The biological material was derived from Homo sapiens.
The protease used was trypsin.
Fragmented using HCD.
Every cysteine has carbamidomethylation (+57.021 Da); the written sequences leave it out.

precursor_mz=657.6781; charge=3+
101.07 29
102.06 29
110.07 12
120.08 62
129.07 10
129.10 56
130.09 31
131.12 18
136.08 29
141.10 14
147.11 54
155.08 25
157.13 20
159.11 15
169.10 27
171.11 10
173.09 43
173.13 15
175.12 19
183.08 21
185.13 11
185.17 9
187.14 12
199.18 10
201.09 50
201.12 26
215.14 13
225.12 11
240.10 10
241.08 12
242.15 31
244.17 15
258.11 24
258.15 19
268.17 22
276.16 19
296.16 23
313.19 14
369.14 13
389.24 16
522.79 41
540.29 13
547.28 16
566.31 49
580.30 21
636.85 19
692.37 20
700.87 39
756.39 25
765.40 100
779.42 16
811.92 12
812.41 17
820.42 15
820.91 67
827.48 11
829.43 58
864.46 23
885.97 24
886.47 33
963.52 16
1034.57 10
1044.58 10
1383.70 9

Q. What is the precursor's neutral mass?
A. The neutral mass is 1970.012 Da, from (m/z − 1.00728) × 3.

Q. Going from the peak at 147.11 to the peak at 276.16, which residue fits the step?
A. Difference 129.05, in line with glutamate (E) (residue mass 129.04).

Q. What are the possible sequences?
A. EALQEQLDERLQELEK (99%)

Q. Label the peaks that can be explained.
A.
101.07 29 imm(Q)
102.06 29 a1
110.07 12 ?
120.08 62 ?
129.07 10 ?
129.10 56 y1-H2O
130.09 31 y1-NH3
131.12 18 ?
136.08 29 ?
141.10 14 ?
147.11 54 y1
155.08 25 ?
157.13 20 internal AL-CO
159.11 15 ?
169.10 27 ?
171.11 10 ?
173.09 43 a2
173.13 15 ?
175.12 19 ?
183.08 21 b2-H2O
185.13 11 internal AL
185.17 9 ?
187.14 12 ?
199.18 10 ?
201.09 50 b2
201.12 26 ?
215.14 13 ?
225.12 11 ?
240.10 10 internal QE-H2O
241.08 12 ?
242.15 31 internal LQ
244.17 15 ?
258.11 24 internal QE
258.15 19 y2-H2O
268.17 22 ?
276.16 19 y2
296.16 23 b3-H2O
313.19 14 internal ALQ
369.14 13 ?
389.24 16 y3
522.79 41 y8++
540.29 13 ?
547.28 16 ?
566.31 49 ?
580.30 21 y9++
636.85 19 y10++
692.37 20 y11-NH3++
700.87 39 y11++
756.39 25 y12-H2O++
765.40 100 y12++
779.42 16 ?
811.92 12 ?
812.41 17 b7
820.42 15 y13-H2O++
820.91 67 y13-NH3++
827.48 11 ?
829.43 58 y13++
864.46 23 ?
885.97 24 y14++
886.47 33 y14++ isotope
963.52 16 ?
1034.57 10 ?
1044.58 10 y8
1383.70 9 y11-NH3

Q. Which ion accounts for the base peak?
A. m/z 765.40 is labelled y12++, which refers to the last 12 residues (EQLDERLQELEK), charge 2+.

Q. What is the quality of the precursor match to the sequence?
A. The expected m/z is 657.6725, making the error +8.5 ppm.